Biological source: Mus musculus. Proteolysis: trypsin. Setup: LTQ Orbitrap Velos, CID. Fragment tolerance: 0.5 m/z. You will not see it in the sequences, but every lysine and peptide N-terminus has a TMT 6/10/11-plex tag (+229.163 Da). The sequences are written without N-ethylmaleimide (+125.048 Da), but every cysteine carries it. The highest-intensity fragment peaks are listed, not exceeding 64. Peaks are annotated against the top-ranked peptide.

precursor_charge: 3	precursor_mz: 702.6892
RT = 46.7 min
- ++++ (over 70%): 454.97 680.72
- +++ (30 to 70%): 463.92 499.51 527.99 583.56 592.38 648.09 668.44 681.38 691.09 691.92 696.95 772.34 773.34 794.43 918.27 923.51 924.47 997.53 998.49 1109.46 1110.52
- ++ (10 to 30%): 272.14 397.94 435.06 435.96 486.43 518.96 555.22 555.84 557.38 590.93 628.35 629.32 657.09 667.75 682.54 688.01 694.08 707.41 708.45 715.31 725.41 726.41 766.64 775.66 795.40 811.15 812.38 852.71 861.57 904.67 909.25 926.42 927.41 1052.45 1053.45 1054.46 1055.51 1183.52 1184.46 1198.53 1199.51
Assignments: {"y2 +PR": 272.14, "y4 +TL": 486.43, "y5 +A": 557.38, "y7 +PA": 725.41, "y8 +S": 812.38, "y9 +E[-18.0106]": 923.51, "y10 +E": 1052.45, "y11 +G": 1109.46, "y11++": 555.22, "y12++ +A": 590.93, "y14++ +PG": 667.75, "b4": 715.31, "b5 +G": 772.34, "b7 +PG": 926.42, "b8 +A": 997.53, "b9 +G": 1054.46, "b9++": 527.99, "b10 +E": 1183.52, "b10++": 592.38, "b11++ +E[-18.0106]": 648.09, "b12++ +S": 691.09, "b14++ +PA": 775.66, "b15++ +A": 811.15, "b16++ +T": 861.57, "b17++ +L": 918.27, "y7-H2O": 707.41, "b9-H2O++": 518.96, "y6 or b3": 628.35, "y9 isotope": 924.47, "b7 isotope": 927.41, "b8 isotope": 998.49, "y10 isotope": 1053.45}
Putative IDs:
  GLCSGPGAGEE[-18.0106]SPAATLPR: 0.75
  GLCSGPGAGEES[-18.0106]PAATLPR: 0.10
Localization is not certain.
Protein match: Membrane-associated progesterone receptor component 2 (Pgrmc2, Q80UU9) | Location: 73-91 | Neutral mass: 2105.046 Da